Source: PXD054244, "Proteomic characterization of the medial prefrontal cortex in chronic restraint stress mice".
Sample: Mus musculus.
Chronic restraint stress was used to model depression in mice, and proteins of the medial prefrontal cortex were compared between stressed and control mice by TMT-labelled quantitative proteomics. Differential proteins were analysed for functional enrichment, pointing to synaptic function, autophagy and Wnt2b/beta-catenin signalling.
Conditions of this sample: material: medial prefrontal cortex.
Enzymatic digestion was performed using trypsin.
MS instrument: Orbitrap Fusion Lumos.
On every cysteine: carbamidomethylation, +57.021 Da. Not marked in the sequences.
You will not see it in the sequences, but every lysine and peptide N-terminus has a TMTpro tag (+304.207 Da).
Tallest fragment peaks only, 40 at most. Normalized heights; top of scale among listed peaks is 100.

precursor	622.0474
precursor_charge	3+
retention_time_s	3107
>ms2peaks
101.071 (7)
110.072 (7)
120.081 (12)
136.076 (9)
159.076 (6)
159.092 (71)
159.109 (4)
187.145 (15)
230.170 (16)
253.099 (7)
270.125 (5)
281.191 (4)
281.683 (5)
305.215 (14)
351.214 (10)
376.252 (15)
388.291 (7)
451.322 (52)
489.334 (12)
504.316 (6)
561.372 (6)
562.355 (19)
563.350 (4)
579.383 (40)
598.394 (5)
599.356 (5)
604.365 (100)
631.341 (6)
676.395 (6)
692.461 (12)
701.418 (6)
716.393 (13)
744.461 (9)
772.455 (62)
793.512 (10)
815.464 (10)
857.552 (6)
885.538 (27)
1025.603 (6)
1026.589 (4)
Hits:
* ALDPALWTIQK [almost certain]
Modified residues: only the fixed ones
Molecular formula: C75[13C]14H144N16[15N]4O22
Calculated mass: 1863.1115 Da
Cleavages seen: 10 of 10
Order taken from the database: none
Peak labels: 101.071 = immonium Q, 159.092 = immonium W, 281.683 = y2-NH3 2+, 305.215 = cleaved tag, 376.252 = b1, 451.322 = y1, 489.334 = b2, 561.372 = y2-H2O, 562.355 = y2-NH3, 579.383 = y2, 604.365 = b3, 692.461 = y3, 701.418 = b4, 744.461 = a5, 772.455 = b5, 793.512 = y4, 885.538 = b6